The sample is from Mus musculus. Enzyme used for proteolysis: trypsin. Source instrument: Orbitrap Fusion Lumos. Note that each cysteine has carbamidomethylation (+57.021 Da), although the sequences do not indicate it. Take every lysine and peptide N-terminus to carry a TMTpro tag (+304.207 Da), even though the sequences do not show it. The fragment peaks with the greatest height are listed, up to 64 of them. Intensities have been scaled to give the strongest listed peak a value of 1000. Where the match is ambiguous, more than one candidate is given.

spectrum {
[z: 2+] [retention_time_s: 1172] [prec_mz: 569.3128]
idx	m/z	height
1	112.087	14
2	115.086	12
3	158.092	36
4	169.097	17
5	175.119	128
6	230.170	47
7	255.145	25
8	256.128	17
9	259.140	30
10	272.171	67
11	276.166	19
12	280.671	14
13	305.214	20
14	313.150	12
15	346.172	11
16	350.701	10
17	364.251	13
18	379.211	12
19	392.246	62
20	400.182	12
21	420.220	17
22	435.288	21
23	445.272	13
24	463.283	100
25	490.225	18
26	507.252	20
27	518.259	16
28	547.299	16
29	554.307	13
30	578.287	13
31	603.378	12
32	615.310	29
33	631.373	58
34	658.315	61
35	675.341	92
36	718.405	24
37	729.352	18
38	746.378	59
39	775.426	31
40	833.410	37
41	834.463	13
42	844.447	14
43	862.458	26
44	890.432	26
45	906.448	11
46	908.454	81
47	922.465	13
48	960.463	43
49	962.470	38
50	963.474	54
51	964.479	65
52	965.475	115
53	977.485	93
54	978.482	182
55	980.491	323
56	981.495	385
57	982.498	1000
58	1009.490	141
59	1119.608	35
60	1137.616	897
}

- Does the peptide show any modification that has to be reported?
  No.

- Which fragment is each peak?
  y1+ = 175.12, y2+ = 276.17, y4+ = 420.22, y5+ = 507.25, y6+ = 578.29, y7+ = 675.34, y8+ = 746.38, b1+ = 392.25, b2+ = 463.28, b4+ = 631.37, b5+ = 718.41, b6+ = 775.43, b7+ = 862.46, y1-NH3+ = 158.09, y2-NH3+ = 259.14, y3-NH3+ = 346.17, y5-NH3+ = 490.23, y7-NH3+ = 658.32, y8-NH3+ = 729.35, b2-H2O+ = 445.27, b7-H2O+ = 844.45, a1+ = 364.25, a2+ = 435.29, a4+ = 603.38, a7+ = 834.46, parent+ = 1137.62, imm. R-NH3 = 112.09, intact tag = 305.21

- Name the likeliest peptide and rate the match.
  SAPASGSTR (prob. 99%)

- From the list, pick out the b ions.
  b1, b2, b4, b5, b6 and b7.

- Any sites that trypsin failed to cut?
  There are none.

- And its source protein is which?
  E3 ubiquitin-protein ligase TRIM47 (Trim47, Q8C0E3), residues 89 to 97.